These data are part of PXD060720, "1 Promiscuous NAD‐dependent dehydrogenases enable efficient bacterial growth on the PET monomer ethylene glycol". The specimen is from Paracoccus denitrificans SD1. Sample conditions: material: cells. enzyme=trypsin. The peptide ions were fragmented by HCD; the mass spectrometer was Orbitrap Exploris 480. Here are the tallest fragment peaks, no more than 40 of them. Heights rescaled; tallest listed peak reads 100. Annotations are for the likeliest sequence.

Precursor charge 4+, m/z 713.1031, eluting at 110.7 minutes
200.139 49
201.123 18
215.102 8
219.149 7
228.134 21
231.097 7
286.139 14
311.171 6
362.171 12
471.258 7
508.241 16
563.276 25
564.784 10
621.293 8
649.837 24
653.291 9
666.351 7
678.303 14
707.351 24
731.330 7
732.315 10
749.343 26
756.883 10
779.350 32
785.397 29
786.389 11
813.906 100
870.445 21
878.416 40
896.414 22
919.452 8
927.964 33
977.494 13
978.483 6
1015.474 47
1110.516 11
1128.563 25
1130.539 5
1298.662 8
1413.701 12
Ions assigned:
- y4+, 563.28
- y6+ +TD, 779.35
- y7+ +V, 878.42
- y8+ +H, 1015.47
- y8++, 508.24
- y9+ +L, 1128.56
- y9++, 564.78
- y11+ +GL, 1298.66
- y11++, 649.84
- y12+ +D, 1413.70
- y12++, 707.35
- y13++ +V, 756.88
- y14++ +G, 785.40
- y15++ +G, 813.91
- y16++ +L, 870.45
- y17++ +D, 927.96
- y18++ +V, 977.49
- b2+ +NI, 228.13
- b5+ +TEY, 621.29
- b6+ +G, 678.30
- b7+ +A, 749.34
- b8+ +F, 896.41
- b10+ +VD, 1110.52
- y17-NH3++, 919.45
- b3-H2O+, 311.17
- b7-H2O+, 731.33
- b7-NH3+, 732.32
- a2+, 200.14
- internal VT, 201.12
- internal VD, 215.10
- internal TE, 231.10
- internal DLG, 286.14
- internal FVD, 362.17
Ranked matches:
  NITEYGAFVDLGGVDGLLHVTDMAWR (confidence 0.99)
PTMs: none
Calculated mass: 2848.3854 Da
Error: -0.7 ppm
Source protein: 30S ribosomal protein S1 (Pden_3786, A1B8K8)
Stretches of unproven order: N1-I2, T3-Y5, G16-L17, T21-D22, M23-R26